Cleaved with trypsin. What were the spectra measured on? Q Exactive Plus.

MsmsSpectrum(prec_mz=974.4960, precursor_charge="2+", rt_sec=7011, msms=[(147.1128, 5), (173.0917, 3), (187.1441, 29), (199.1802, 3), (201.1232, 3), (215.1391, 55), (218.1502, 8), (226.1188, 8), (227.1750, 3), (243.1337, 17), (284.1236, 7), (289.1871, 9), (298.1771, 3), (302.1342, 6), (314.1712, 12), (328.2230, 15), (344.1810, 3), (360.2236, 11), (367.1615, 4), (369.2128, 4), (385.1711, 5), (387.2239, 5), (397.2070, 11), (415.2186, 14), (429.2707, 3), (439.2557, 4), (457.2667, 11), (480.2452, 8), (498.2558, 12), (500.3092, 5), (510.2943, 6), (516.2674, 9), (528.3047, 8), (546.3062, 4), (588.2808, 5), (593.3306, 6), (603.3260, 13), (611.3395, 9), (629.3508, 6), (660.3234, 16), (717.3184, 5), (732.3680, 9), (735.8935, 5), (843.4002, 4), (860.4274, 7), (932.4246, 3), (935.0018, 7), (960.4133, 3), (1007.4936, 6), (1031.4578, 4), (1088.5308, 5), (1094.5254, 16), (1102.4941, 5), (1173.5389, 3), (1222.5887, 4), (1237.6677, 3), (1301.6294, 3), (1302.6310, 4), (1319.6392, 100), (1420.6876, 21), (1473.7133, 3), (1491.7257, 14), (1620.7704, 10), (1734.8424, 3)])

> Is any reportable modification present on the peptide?
The answer is no.

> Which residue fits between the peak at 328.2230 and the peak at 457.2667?
Peak-to-peak difference 129.0437; matches glutamate (E), residue mass 129.0426.

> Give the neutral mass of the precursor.
1946.977 Da [(m/z − 1.00728) × 2].

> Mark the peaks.
147.11: y1 | 218.15: y2 | 289.19: y3 | 360.22: y4 | 546.31: y5 | 603.33: y6 | 732.37: y7 | 860.43: y8 | 1007.49: y9 | 1094.53: y10 | 1222.59: y11 | 1319.64: y12 | 660.32: y12^2+ | 1420.69: y13 | 1491.73: y14 | 1620.77: y15 | 215.14: b2 | 328.22: b3 | 457.27: b4 | 528.30: b5 | 629.35: b6 | 201.12: y2-NH3 | 843.40: y8-NH3 | 1301.63: y12-H2O | 1473.71: y14-H2O | 439.26: b4-H2O | 510.29: b5-H2O | 611.34: b6-H2O | 187.14: a2 | 429.27: a4 | 500.31: a5 | 173.09: int(AT) | 199.18: int(LI-CO) | 226.12: int(PQ) | 227.18: int(LI) | 243.13: int(IE) | 284.12: int(EAT-H2O) | 302.13: int(EAT) | 314.17: int(IEA) | 415.22: int(IEAT) | 588.28: int(PQSFQ) | 717.32: int(PQSFQE) | 1302.63: y12-H2O 13C

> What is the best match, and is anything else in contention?
TLIEATPQSFQEGWAAAK (confident, 99%)